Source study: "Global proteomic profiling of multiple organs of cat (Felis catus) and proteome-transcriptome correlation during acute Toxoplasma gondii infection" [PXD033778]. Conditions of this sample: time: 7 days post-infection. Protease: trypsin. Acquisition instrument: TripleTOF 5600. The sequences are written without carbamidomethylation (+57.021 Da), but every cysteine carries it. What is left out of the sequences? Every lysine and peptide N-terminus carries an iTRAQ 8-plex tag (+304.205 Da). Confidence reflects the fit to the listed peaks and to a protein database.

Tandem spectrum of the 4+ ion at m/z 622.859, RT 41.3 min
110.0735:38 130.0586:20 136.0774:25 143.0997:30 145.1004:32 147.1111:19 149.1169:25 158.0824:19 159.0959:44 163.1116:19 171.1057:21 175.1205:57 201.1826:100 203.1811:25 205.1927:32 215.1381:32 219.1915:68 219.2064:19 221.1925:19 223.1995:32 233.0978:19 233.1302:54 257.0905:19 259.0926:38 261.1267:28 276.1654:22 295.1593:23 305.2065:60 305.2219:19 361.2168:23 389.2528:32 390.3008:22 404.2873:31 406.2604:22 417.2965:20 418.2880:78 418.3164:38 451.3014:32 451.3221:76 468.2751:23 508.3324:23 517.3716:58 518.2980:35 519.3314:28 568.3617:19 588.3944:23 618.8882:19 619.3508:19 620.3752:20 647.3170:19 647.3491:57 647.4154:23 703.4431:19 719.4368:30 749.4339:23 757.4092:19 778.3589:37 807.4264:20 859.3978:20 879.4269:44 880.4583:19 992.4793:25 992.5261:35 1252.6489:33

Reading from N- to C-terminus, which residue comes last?
Arginine (R)

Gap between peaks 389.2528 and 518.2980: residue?
The gap amounts to 129.0452; the matching residue is glutamate (E) at residue mass 129.0426.

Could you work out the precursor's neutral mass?
Computed: 2487.407 Da. Method: (m/z − 1.00728) × 4.

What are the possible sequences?
IVADKTPYLTMEEITR
Probability: 90%
Other possibilities: -

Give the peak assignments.
- y1 +R, 175.1205
- y2 +T, 276.1654
- y3 +I, 389.2528
- y4 +E, 518.2980
- y5 +E, 647.3491
- y7 +TM, 879.4269
- y8 +L, 992.5261
- y10 +PY, 1252.6489
- b2 +IV, 517.3716
- b3 +A, 588.3944
- b4 +D, 703.4431
- b5^2+ +K, 568.3617
- b6^2+ +T, 618.8882
- a1, 390.3008
- imm. Y, 136.0774